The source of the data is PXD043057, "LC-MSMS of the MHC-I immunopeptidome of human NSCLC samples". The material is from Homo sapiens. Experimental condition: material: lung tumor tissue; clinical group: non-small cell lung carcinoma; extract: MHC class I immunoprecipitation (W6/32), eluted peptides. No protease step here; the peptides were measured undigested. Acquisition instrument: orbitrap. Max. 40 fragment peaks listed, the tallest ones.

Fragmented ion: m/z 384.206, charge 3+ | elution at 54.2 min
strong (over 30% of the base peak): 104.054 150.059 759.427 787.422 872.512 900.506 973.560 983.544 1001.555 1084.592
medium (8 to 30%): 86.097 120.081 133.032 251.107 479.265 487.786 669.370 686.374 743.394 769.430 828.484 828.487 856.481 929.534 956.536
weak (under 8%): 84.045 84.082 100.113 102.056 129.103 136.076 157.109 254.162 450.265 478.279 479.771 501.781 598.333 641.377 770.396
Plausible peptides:
#1 RPFERTITM | 99%
Modified residues: none
Formula: C50H83N15O14S
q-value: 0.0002
From protein: Syntenin-1 (SDCBP, O00560)
Neutral mass: 1149.596 Da
Order taken from the database: R1-P2, F3-R5
Fragment assignments: 973.560 a8, 150.059 y1, 872.512 a7, 787.422 b6, 983.544 b8-H2O, 1001.555 b8, 900.506 b7, 104.054 imm(M), 759.427 a6, 686.374 b5, 86.097 imm(L/I), 120.081 imm(F), 251.107 y2, 102.056 imm(E), 770.396 b6-NH3, 254.162 b2, 84.045 imm(E-H2O)